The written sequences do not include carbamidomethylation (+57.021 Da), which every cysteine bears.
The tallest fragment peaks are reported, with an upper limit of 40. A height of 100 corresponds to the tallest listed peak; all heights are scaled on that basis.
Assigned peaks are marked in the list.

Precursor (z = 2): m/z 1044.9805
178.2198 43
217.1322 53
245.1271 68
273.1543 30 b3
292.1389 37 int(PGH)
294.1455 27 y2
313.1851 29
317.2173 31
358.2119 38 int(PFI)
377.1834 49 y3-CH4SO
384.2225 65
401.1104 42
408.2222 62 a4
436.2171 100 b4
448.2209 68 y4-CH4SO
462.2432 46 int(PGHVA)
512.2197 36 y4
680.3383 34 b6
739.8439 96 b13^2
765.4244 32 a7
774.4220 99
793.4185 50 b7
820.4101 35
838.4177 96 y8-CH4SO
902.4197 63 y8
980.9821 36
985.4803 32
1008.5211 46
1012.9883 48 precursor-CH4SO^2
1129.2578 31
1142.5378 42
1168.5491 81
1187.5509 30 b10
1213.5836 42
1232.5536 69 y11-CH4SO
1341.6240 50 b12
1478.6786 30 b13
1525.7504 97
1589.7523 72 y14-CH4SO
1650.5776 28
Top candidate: KGSYPFICSFPGHVAM[+15.9949]M[+15.9949]K (confident, 99%)
Modifications: oxidation on M16 and oxidation on M17; Theoretical neutral mass: 2087.9631 Da; Share of listed intensity explained: 56%

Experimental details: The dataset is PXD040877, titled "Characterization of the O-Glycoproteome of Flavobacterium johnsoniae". The sample was prepared from Flavobacterium johnsoniae UW101. Digest: trypsin. Which instrument? Orbitrap Fusion Lumos.